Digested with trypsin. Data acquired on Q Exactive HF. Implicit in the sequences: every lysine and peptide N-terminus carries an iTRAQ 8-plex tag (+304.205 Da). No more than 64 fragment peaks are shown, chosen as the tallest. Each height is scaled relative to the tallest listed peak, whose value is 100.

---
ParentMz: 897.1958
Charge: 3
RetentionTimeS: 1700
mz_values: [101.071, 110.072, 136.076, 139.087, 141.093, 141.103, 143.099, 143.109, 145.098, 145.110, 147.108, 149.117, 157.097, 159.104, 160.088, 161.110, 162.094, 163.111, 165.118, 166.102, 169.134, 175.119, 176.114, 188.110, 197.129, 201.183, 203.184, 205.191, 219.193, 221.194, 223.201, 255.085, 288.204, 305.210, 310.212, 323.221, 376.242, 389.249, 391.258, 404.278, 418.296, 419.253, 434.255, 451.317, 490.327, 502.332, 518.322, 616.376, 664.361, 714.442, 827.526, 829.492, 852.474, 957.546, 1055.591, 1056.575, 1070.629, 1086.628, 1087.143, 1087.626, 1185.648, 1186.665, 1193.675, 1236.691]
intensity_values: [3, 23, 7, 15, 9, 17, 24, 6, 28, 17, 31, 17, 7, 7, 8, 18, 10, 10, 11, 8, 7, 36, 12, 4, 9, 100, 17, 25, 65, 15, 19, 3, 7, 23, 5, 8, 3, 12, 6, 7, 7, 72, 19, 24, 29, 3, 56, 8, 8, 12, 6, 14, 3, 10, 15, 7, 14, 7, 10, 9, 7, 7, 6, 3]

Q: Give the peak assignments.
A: y1 +R (175.12); y2 +L (288.20); y3 +T (389.25); y4 +I (502.33); y5 +N (616.38); y7 +NV (829.49); y8 +Q (957.55); y9 +L (1070.63); y10 +D (1185.65); y17²⁺ (1086.63); b1 +N (419.25); b2 +V (518.32); b4 +PV (714.44); b5 +I (827.53); b8-NH3 (1055.59); a1 (391.26); a2 (490.33); internal PVI (310.21); immonium Q (101.07); cleaved tag (305.21)

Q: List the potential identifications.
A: {"NVPVITGSKDLQNVNITLR": "99%"}

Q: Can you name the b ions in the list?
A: b1, b2, b4 and b5.

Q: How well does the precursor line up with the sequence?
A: Using the theoretical m/z of 897.1989, one obtains an error of -3.4 ppm.